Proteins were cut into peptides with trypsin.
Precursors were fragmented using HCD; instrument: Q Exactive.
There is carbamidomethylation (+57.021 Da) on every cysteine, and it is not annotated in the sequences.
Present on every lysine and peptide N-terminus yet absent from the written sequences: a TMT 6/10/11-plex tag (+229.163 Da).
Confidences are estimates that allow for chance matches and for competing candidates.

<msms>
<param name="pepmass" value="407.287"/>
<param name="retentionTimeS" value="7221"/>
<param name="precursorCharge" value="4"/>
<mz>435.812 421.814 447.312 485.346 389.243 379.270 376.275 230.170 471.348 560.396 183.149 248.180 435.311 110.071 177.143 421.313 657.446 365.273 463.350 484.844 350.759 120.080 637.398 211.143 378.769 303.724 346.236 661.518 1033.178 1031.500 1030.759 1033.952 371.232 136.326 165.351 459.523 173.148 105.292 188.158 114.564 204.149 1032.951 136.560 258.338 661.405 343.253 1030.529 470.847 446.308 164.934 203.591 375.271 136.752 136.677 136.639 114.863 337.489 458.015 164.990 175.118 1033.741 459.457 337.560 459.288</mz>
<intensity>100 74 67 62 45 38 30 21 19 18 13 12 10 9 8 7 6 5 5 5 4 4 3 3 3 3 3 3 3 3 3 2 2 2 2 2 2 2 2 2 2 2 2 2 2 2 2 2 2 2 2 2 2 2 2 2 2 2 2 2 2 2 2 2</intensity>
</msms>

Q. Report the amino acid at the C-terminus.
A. Lysine, written K.

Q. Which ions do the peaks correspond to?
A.
ion	m/z
y1	376.28
y2	447.31
y3	560.40
y4	657.45
b1	343.25
b2²⁺	350.76
b3²⁺	379.27
b4²⁺	435.81
b5²⁺	485.35
int(PL-CO)	183.15
int(PL)	211.14
tag ion	230.17

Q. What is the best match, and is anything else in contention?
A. LKGIVPLAK
ID confidence: very strong
Also possible: none in contention